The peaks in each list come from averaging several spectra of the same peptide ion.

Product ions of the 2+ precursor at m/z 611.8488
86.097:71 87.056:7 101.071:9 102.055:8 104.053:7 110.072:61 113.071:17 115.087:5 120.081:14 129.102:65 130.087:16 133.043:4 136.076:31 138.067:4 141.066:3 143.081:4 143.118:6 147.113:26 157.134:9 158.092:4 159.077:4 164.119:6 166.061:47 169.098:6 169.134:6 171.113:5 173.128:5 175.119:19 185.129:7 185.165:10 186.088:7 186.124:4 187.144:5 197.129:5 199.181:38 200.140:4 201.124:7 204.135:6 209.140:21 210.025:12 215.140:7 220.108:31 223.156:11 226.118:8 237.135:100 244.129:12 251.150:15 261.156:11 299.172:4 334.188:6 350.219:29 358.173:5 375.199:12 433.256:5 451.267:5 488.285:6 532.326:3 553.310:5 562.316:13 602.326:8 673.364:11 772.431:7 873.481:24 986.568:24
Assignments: 237.135 b2 | 86.097 imm(L/I) | 129.102 y1-H2O | 110.072 imm(H) | 350.219 b3 | 147.113 y1 | 873.481 y8 | 986.568 y9 | 209.140 a2 | 130.087 y1-NH3 | 251.150 internal-HL | 562.316 y10++ | 244.129 y2-NH3 | 375.199 y3 | 673.364 y6 | 261.156 y2 | 223.156 internal-HL-CO | 602.326 y5 | 772.431 y7 | 215.140 internal-LT | 87.056 imm(N) | 186.088 internal-AN | 201.124 internal-TV | 488.285 y4 | 143.118 internal-VA-CO | 187.144 internal-LT-CO | 171.113 internal-VA | 451.267 b4 | 433.256 b4-H2O | 553.310 y10-H2O++ | 197.129 internal-LT-H2O | 173.128 internal-TV-CO | 358.173 y3-NH3 | 158.092 internal-AN-CO | 299.172 internal-ANL | 532.326 b5-H2O
Suggested sequence: VHLTVANLNNK [0.99]
Formula: C53H91N17O16
Protein: N-succinylarginine dihydrolase (astB, P76216)
Taxon: Escherichia coli
Stretches of unproven order: none

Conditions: Source organism: Escherichia coli. Which fragmentation method? HCD.